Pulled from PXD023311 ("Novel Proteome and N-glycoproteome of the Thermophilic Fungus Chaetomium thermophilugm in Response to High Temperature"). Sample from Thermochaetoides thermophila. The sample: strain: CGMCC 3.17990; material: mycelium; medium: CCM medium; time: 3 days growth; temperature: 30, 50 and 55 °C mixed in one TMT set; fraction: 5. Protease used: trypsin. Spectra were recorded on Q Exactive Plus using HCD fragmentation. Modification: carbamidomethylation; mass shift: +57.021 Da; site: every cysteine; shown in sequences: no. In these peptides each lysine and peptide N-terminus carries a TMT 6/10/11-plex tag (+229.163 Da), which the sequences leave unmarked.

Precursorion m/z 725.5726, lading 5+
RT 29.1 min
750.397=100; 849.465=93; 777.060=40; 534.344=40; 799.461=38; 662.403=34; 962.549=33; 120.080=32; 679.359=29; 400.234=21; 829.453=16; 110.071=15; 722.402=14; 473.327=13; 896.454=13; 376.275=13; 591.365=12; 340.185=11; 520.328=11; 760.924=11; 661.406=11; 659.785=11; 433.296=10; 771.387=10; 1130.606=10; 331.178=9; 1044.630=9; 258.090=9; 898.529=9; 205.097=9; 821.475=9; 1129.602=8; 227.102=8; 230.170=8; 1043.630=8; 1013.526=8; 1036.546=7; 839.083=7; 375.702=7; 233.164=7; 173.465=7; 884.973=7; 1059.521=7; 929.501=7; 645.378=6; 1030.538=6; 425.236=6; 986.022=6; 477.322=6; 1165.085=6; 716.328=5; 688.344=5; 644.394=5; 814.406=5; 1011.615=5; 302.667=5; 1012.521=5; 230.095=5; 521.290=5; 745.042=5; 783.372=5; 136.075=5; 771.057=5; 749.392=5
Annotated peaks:
ion	m/z
y1+ +K	376.275
y2+ +T	477.322
y3+ +G	534.344
y4+ +Q	662.403
y5+ +H	799.461
y5++	400.234
y6+ +V	898.529
y7+ +L	1011.615
y11++	760.924
y12++ +H	829.453
y15++ +NAQ	986.022
y16++ +T	1036.546
y18++ +PC	1165.085
y18+++	777.060
y20+++ +GE	839.083
b2+ +YQ	521.290
b4+ +TG	679.359
b5+ +A	750.397
b6+ +V	849.465
b7+ +L	962.549
y4-H2O+	644.394
y4-NH3+	645.378
y13-NH3++	884.973
a5+	722.402
a6+	821.475
int. FG	205.097
int. EP	227.102
int. PC-CO	230.095
int. PC	258.090
immonium H	110.071
immonium F	120.080
immonium Y	136.075
cleaved tag	230.170
Assignment: YQTGAVLFGEPCTNAQHSFFQLVHQGTK (prob. 0.99)
Calculated monoisotopic mass: 3622.8397 Da | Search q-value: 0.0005 | Protein match: Glucose-6-phosphate isomerase (CTHT_0035120, G0S6P5) | Position in protein: 384-411 | Taxon: Chaetomium thermophilum | Neutral mass: 3622.827 Da
Probable second peptide in the scan: TNQDLAGTVPELLASGK (3+), giving y2+ 433.296, y3+ 520.328, y4+ 591.365, b4+ 688.344, b8+ 1030.538, y8+ 1043.630, b9+ 1129.602